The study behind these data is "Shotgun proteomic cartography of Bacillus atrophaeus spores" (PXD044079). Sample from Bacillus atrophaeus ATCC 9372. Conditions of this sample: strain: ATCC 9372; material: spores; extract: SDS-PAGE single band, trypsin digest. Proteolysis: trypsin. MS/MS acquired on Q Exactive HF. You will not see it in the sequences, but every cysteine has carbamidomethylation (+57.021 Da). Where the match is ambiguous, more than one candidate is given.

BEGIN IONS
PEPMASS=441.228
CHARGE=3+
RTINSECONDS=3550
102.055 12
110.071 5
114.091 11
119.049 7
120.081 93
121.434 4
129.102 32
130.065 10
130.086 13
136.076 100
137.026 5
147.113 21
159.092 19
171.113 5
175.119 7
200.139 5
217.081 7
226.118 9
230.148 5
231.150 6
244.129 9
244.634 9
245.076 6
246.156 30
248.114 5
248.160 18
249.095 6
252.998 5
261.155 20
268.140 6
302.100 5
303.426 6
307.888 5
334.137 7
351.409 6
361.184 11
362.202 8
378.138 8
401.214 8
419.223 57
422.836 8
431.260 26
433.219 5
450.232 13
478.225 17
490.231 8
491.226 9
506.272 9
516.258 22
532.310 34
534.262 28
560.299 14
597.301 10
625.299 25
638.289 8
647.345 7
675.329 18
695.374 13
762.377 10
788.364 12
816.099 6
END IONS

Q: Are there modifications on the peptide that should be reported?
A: No reportable modification.

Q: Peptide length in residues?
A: Its length is 11 residues.

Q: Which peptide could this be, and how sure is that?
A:
- ERFTLDEGLNK, high, 99%

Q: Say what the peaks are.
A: 102.055 [a1], 120.081 [immonium F], 129.102 [y1-H2O], 130.086 [y1-NH3], 147.113 [y1], 244.129 [y2-NH3], 261.155 [y2], 268.140 [b2-H2O], 431.260 [y4], 433.219 [b3], 506.272 [a4], 516.258 [b4-H2O], 534.262 [b4], 560.299 [y5], 647.345 [b5], 675.329 [y6], 762.377 [b6]